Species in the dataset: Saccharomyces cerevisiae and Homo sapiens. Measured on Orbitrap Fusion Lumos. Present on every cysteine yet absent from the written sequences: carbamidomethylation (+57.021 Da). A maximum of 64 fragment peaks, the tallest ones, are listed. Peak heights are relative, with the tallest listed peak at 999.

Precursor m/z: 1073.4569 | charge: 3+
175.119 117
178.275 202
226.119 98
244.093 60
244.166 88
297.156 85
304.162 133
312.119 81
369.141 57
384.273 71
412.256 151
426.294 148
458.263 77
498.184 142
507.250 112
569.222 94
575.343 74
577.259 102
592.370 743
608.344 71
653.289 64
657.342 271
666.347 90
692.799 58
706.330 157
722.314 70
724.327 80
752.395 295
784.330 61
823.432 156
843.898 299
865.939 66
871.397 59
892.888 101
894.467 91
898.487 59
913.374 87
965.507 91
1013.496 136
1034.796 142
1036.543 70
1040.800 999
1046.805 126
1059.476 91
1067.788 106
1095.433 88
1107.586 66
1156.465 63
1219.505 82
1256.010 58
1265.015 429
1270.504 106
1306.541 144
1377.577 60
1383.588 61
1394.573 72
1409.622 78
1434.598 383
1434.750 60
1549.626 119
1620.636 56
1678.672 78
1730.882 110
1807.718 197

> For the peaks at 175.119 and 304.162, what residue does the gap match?
A gap of 129.043 fits glutamate (E), residue mass 129.043.

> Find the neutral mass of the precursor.
M = (m/z − 1.00728) × 3 = 3217.349 Da.

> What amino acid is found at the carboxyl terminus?
Arginine [R].

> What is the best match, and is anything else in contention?
LRRPS(ph)PPEPWDEEDGASCSTFFGSEER
Certainty: 99%

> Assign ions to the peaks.
1040.80: p-H3PO4^3+
592.37: b5-H3PO4
1265.02: y22^2+
1434.60: y13
843.90: b14-H3PO4^2+
657.34: b11-H3PO4^2+
1807.72: y16
706.33: b11^2+
426.29: b3
1306.54: y11
1013.50: b8
304.16: y2
1549.63: y14
175.12: y1
507.25: b8^2+
1067.79: p-NH3^3+
577.26: y5
892.89: b14^2+
1059.48: y9
1219.51: y10
724.33: y6
1678.67: y15
458.26: b8-H3PO4^2+
722.31: int PPEPWD
1377.58: y12
244.09: int DGA
871.40: y7
1256.01: y22-H2O^2+

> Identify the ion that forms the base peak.
m/z 1040.800 is due to p-H3PO4^3+, that is, the whole peptide after loss of phosphoric acid.

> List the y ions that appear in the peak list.
y1, y2, y5, y6, y7, y9, y10, y11, y12, y13, y14, y15, y16 and y22.

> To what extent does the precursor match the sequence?
theoretical_mz=1073.4556; error=+1.3 ppm.